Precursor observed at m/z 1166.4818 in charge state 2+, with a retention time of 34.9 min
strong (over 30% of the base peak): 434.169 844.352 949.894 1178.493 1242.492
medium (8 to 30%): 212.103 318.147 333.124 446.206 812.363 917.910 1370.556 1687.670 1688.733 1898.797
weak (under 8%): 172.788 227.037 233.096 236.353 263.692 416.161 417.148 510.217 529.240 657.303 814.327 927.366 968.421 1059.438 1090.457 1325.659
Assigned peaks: 510.217 (y4) | 927.366 (y8) | 1242.492 (y11) | 1370.556 (y12) | 1687.670 (y15) | 844.352 (y15 2+) | 1898.797 (y17) | 949.894 (y17 2+) | 333.124 (b3) | 434.169 (b4) | 1090.457 (b10) | 1178.493 (y11-CH4SO) | 416.161 (b4-H2O) | 417.148 (b4-NH3) | 212.103 (int. PN) | 233.096 (int. MT) | 318.147 (int. PGY) | 446.206 (int. PGYQ) | 529.240 (int. PNPGY) | 657.303 (int. PNPGYQ)
Possible peptides:
1. NSMTPNPGYQPSMNTSDMM(ox)GR (45%)
2. NSMTPNPGYQPSMNTSDM(ox)MGR (45%)
Too few site-determining ions to place the modification firmly.
Source protein: AT-rich interactive domain-containing protein 1A (ARID1A, O14497); Measured neutral mass: 2330.949 Da

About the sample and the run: Taxon: Homo sapiens. Protease for the digest: trypsin. Fragmentation = HCD.